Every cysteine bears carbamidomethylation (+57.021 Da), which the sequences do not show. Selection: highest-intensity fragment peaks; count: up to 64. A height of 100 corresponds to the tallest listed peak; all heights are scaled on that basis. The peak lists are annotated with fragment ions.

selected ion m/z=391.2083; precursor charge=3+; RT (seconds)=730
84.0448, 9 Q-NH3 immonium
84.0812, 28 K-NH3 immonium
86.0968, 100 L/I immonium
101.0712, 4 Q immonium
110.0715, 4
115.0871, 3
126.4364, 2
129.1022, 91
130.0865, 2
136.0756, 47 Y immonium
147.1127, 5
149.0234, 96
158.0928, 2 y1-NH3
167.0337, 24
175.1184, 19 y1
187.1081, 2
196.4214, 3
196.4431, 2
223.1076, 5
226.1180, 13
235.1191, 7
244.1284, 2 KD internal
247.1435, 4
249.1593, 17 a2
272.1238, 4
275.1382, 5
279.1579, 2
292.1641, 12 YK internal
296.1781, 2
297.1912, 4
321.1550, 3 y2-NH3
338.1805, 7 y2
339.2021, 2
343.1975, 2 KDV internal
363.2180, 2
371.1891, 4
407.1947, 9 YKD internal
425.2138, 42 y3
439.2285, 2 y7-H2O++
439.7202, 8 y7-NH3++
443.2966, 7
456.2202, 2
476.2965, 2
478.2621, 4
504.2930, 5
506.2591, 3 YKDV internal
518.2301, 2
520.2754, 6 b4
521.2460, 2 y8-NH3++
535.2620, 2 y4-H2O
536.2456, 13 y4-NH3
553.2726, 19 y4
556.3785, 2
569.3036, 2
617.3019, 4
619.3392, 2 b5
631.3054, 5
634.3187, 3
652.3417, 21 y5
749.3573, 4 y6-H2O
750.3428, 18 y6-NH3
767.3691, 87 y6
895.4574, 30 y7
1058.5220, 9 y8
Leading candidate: LYKDVQSYR
Match confidence: high
Error: -0.2 ppm
Matched intensity: 62%
Backbone bonds with an ion: 8 of 8
Precursor neutral mass: 1170.603 Da
Order taken from the database: none

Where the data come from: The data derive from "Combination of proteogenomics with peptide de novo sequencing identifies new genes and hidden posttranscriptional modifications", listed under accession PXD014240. Taxon: Sordaria macrospora. The sample: strain: R19027 (wild type); genotype: wild type; genome: PRJNA391581; material: mycelium; time: 7 days; medium: BMM liquid medium; method: trypsin digestion, pH 8. Enzyme used for proteolysis: trypsin.